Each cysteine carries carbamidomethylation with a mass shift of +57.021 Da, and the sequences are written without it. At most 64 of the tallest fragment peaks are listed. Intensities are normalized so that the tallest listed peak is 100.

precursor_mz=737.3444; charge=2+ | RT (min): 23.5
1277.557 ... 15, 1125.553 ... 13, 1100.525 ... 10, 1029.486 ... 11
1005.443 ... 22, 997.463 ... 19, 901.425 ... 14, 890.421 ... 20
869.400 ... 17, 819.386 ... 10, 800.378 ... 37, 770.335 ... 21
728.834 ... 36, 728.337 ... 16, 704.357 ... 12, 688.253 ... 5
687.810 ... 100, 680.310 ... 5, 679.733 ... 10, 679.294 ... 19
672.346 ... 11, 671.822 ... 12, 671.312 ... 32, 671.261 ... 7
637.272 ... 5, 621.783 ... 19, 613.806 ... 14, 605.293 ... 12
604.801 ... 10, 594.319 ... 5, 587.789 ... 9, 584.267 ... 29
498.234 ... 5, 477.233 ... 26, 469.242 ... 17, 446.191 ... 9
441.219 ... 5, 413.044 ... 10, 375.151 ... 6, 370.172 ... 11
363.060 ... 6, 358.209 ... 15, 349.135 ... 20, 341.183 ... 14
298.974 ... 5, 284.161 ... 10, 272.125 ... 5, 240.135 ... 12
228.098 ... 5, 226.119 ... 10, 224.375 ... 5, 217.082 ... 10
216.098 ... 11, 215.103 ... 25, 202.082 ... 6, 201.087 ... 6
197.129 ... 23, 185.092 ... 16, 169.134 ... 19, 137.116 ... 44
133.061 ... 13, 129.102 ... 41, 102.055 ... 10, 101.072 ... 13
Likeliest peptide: VPSGQN[Deamidated]ADVQKTDN, secure, 99%
Elemental formula: C59H96N18O26 | Monoisotopic mass: 1472.6743 Da | Intensity explained: 64% | Protein match: N-alpha-acetyltransferase 50 (NAA50, Q9GZZ1) | Location: 156-169 | Protein's organism: Homo sapiens | Neutral mass: 1472.674 Da | Order taken from the database: none
Fragment matches:
* 133.06 = y1 +N
* 349.14 = y3 +TD
* 477.23 = y4 +K
* 605.29 = y5 +Q
* 704.36 = y6 +V
* 819.39 = y7 +D
* 890.42 = y8 +A
* 1005.44 = y9 +N[Deamidated]
* 1277.56 = y12 +SGQ
* 687.81 = y13^2 +P
* 197.13 = b2 +VP
* 284.16 = b3 +S
* 341.18 = b4 +G
* 469.24 = b5 +Q
* 584.27 = b6 +N[Deamidated]
* 770.34 = b8 +AD
* 869.40 = b9 +V
* 997.46 = b10 +Q
* 1125.55 = b11 +K
* 613.81 = b12^2 +T
* 671.31 = b13^2 +D
* 679.29 = y13-NH3^2
* 604.80 = b12-H2O^2
* 169.13 = a2
* 728.34 = precursor-H2O^2
* 728.83 = precursor-NH3^2
* 185.09 = int PS
* 215.10 = int DV
* 217.08 = int TD
* 358.21 = int QKT
* 370.17 = int PSGQ
* 101.07 = imm Q

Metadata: This one is from Homo sapiens. Recorded for this sample: material: cells; strain: 143B.TK- and its rho0 derivative (mixed); method: SILAC labelling, Q Exactive; silac mix: rho0 cells versus parental 143B.TK- cells; extract: TiO2 phosphopeptide enrichment. Fragmentation | HCD.